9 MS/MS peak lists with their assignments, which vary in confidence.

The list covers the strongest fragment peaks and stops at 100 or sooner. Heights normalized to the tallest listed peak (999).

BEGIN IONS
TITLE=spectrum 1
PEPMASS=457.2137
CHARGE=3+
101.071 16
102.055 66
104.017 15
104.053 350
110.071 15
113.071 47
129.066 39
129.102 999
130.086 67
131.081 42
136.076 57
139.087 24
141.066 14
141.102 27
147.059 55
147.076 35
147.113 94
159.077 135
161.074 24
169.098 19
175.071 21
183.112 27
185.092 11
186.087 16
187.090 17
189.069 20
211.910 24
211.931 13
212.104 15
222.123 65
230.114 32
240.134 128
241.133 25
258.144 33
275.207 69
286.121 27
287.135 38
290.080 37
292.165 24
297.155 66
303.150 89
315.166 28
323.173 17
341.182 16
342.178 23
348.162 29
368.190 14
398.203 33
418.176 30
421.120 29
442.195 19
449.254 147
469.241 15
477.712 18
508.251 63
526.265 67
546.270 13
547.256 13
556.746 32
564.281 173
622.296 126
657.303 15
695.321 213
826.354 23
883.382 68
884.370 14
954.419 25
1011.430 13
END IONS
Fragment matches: 147.11 = y1 | 275.21 = y2 | 449.25 = y3 | 564.28 = y4 | 695.32 = y5 | 348.16 = y5 2+ | 826.35 = y6 | 883.38 = y7 | 442.20 = y7 2+ | 954.42 = y8 | 477.71 = y8 2+ | 1011.43 = y9 | 556.75 = y10 2+ | 258.14 = b2 | 129.10 = y1-H2O | 130.09 = y1-NH3 | 546.27 = y4-H2O | 547.26 = y4-NH3 | 240.13 = b2-H2O | 341.18 = b3-H2O | 398.20 = b4-H2O | 469.24 = b5-H2O | 526.27 = b6-H2O | 657.30 = b7-H2O | 102.06 = a1 | 101.07 = int(GA-CO) | 129.07 = int(GA) | 131.08 = int(TG-CO) | 141.07 = int(TG-H2O) | 159.08 = int(TG) | 161.07 = int(GM-CO) | 186.09 = int(GAG) | 189.07 = int(GM) | 212.10 = int(TGA-H2O) | 230.11 = int(TGA) | 287.14 = int(TGAG) | 290.08 = int(DC[+71.0371]) | 303.15 = int(C[+71.0371]K) | 418.18 = int(DC[+71.0371]K) | 421.12 = int(MDC[+71.0371]) | 104.05 = immonium M
Likeliest peptide: EKTGAGMMDC[+71.0371]KK (prob. 0.90)

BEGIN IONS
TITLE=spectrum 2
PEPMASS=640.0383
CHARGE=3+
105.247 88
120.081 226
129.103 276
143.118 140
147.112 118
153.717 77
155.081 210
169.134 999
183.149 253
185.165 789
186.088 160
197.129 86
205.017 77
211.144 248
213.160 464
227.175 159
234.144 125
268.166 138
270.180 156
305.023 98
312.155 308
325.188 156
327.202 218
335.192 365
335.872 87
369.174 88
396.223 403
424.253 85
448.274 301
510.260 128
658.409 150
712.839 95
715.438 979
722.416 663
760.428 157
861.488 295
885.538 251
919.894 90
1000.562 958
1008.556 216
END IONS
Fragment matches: 147.11 = y1 | 234.14 = y2 | 335.19 = y3 | 448.27 = y4 | 658.41 = y6 | 715.44 = y7 | 885.54 = y9 | 1000.56 = y10 | 213.16 = b2 | 327.20 = b3 | 424.25 = b4 | 722.42 = b7 | 129.10 = y1-H2O | 185.17 = a2 | 155.08 = int(GP) | 169.13 = int(PV-CO) | 183.15 = int(PL-CO) | 186.09 = int(GQ) | 197.13 = int(PV) | 211.14 = int(PL) | 227.18 = int(IL) | 268.17 = int(PLG) | 312.16 = int(PVD) | 325.19 = int(NPL) | 369.17 = int(PVDG) | 396.22 = int(PLGQ)
Likeliest peptide: IVNPLGQPVDGLGPILTSK (prob. 0.99)
Precursor error: -0.2 ppm | Intensity explained: 82% | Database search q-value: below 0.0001

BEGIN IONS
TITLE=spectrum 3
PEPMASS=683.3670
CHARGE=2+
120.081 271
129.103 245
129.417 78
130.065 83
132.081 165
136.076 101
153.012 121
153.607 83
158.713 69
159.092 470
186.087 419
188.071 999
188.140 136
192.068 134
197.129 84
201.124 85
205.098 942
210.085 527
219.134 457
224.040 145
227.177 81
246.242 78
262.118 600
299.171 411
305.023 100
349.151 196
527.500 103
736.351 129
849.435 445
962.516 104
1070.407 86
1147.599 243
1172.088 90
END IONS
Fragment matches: 219.13 = y2 | 736.35 = b6 | 849.44 = b7 | 962.52 = b8 | 1147.60 = b10 | 201.12 = y2-H2O | 136.08 = immonium Y
Likeliest peptide: KDDLTYILGQLS (prob. 0.90)
Precursor error: +0.5 ppm | Intensity explained: 19% | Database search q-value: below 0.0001

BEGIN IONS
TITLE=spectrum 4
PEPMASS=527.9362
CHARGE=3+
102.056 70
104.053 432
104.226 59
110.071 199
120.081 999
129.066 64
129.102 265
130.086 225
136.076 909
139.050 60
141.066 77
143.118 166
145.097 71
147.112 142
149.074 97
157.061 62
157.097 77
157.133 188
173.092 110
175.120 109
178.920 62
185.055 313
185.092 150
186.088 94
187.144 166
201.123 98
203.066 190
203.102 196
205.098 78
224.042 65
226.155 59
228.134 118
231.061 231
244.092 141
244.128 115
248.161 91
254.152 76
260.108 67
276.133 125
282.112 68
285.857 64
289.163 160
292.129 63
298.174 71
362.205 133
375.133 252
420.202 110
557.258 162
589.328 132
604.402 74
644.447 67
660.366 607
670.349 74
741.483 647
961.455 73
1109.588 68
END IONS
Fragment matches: 147.11 = y1 | 248.16 = y2 | 362.21 = y3 | 589.33 = y5 | 660.37 = y6 | 260.11 = b2 | 375.13 = b3 | 129.10 = y1-H2O | 130.09 = y1-NH3 | 173.09 = y3-NH3 2+ | 104.05 = immonium M | 136.08 = immonium Y
Likeliest peptide: MQDIYGTLANLNTK (prob. 0.99)
Precursor error: -0.0 ppm | Intensity explained: 35% | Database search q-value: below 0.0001

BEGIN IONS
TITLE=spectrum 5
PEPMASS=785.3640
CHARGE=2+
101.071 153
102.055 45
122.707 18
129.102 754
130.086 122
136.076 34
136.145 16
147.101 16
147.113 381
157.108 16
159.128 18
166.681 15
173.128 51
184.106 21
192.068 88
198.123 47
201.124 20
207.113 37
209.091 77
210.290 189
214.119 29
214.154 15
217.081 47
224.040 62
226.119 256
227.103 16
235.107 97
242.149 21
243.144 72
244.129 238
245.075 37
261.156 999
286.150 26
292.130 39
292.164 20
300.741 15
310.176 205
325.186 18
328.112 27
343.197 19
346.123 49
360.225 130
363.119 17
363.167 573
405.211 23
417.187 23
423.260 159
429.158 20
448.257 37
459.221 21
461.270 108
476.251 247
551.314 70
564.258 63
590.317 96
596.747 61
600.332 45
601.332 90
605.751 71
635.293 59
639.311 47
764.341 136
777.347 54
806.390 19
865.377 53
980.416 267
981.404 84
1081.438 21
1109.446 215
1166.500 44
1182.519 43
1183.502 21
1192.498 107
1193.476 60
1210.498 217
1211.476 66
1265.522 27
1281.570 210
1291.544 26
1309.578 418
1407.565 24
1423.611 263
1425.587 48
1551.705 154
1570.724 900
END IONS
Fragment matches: 147.11 = y1 | 261.16 = y2 | 360.23 = y3 | 461.27 = y4 | 590.32 = y5 | 806.39 = y7 | 286.15 = b2 | 417.19 = b3 | 564.26 = b4 | 635.29 = b5 | 764.34 = b6 | 865.38 = b7 | 980.42 = b8 | 1109.45 = b9 | 1210.50 = b10 | 605.75 = b10 2+ | 1309.58 = b11 | 1423.61 = b12 | 129.10 = y1-H2O | 130.09 = y1-NH3 | 243.14 = y2-H2O | 244.13 = y2-NH3 | 343.20 = y3-NH3 | 459.22 = y8-H2O 2+ | 1192.50 = b10-H2O | 1193.48 = b10-NH3 | 596.75 = b10-H2O 2+ | 1291.54 = b11-H2O | 1281.57 = a11 | 173.13 = int(TV-CO) | 201.12 = int(TV) | 214.12 = int(VN) | 217.08 = int(TD) | 245.08 = int(DE) | 328.11 = int(ETD-H2O) | 346.12 = int(ETD) | 102.06 = immonium E
Likeliest peptide: REMFAETDETVNK (prob. 0.99)
Precursor error: -0.4 ppm | Intensity explained: 56% | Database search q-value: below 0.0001

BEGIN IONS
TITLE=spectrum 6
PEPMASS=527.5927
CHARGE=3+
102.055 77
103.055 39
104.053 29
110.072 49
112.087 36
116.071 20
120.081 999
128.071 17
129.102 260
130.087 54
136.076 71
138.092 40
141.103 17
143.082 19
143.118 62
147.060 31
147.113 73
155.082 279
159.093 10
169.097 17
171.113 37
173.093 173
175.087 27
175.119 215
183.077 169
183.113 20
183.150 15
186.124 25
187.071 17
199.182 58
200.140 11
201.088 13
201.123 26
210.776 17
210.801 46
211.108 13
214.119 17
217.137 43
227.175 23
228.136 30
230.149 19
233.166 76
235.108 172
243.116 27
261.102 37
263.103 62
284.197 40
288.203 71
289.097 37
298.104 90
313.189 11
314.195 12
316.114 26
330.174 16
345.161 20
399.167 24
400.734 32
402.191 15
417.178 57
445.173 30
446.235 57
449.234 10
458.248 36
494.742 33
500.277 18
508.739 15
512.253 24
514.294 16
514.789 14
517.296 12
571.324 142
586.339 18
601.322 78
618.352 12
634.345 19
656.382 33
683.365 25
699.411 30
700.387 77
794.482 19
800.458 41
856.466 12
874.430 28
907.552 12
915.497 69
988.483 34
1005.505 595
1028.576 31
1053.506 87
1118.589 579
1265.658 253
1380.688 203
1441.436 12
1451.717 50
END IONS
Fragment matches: 175.12 = y1 | 517.30 = y3 | 618.35 = y4 | 446.24 = y6 2+ | 1005.51 = y7 | 1118.59 = y8 | 1265.66 = y9 | 1380.69 = y10 | 1451.72 = y11 | 201.09 = b2 | 316.11 = b3 | 314.20 = y2-NH3 | 500.28 = y3-NH3 | 601.32 = y4-NH3 | 699.41 = y5-H2O | 700.39 = y5-NH3 | 874.43 = y6-NH3 | 988.48 = y7-NH3 | 494.74 = y7-NH3 2+ | 183.08 = b2-H2O | 298.10 = b3-H2O | 445.17 = b4-H2O | 102.06 = a1 | 173.09 = a2 | 183.11 = int(VT-H2O) | 187.07 = int(AD) | 200.14 = int(IN-CO) | 201.12 = int(VT) | 228.14 = int(IN) | 235.11 = int(DF-CO) | 261.10 = int(NC[+71.0371]-CO) | 263.10 = int(DF) | 289.10 = int(NC[+71.0371]) | 112.09 = immonium R-NH3 | 120.08 = immonium F | 159.09 = immonium W
Likeliest peptide: EADFINC[+71.0371]VTWRR (prob. 0.90)

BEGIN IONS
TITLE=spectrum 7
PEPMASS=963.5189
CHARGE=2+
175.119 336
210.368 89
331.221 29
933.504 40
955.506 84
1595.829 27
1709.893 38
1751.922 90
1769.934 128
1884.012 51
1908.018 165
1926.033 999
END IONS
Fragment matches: 175.12 = y1 | 331.22 = y2 | 1769.93 = y15 | 1595.83 = b15 | 1751.92 = b16 | 1926.03 = parent
Likeliest peptide: VGGANYQVPVEVRPERR (prob. 0.60); something unlisted (prob. 0.40)

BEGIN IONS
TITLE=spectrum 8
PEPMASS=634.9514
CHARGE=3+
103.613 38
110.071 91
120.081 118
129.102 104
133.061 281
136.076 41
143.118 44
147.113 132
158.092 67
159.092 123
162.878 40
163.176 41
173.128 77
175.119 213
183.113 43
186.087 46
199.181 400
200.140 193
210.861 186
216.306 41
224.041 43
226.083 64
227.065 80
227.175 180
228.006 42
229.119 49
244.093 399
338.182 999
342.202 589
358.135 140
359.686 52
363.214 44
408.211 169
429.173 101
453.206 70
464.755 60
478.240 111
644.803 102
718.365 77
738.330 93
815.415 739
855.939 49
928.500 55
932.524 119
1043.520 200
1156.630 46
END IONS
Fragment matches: 175.12 = y1 | 644.80 = y11 2+ | 244.09 = b2 | 358.14 = b3 | 429.17 = b4 | 158.09 = y1-NH3 | 226.08 = b2-H2O | 227.07 = b2-NH3 | 120.08 = immonium F | 159.09 = immonium W
Likeliest peptide: DQNAWGPDAEDFRPER (prob. 0.90)
Precursor error: +1.6 ppm | Intensity explained: 20% | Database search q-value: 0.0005

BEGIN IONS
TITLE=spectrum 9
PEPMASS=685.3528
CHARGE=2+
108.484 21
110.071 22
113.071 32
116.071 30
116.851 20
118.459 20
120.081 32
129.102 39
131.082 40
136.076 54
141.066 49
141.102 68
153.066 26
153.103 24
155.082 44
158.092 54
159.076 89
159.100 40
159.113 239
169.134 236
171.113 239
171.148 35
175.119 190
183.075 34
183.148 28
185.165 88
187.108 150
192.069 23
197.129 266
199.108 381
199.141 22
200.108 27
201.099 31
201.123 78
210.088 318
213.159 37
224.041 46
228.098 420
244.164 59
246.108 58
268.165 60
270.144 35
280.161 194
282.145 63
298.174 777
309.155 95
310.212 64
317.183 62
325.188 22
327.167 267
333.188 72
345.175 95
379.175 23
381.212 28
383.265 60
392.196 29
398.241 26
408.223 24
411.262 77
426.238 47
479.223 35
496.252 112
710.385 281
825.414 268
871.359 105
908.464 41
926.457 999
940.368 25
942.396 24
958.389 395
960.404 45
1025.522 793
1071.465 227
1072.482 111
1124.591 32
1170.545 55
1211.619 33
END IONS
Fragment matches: 175.12 = y1 | 333.19 = y3 | 496.25 = y4 | 710.39 = y6 | 825.41 = y7 | 926.46 = y8 | 1025.52 = y9 | 1124.59 = y10 | 1211.62 = y11 | 159.08 = b2 | 246.11 = b3 | 345.18 = b4 | 158.09 = y1-NH3 | 479.22 = y4-NH3 | 141.07 = b2-H2O | 228.10 = b3-H2O | 327.17 = b4-H2O | 426.24 = b5-H2O | 131.08 = a2 | 317.18 = a4 | 159.11 = int(SV-CO) | 187.11 = int(SV) | 201.12 = int(VT) | 136.08 = immonium Y
Likeliest peptide: GTSVVTDTIYSAR (prob. 0.99)
Precursor error: +1.9 ppm | Intensity explained: 48% | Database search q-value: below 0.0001

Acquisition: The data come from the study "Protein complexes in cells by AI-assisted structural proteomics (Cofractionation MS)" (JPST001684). The sample is from Bacillus subtilis subsp. subtilis str. 168. Protease used: trypsin. MS/MS acquired on Q Exactive.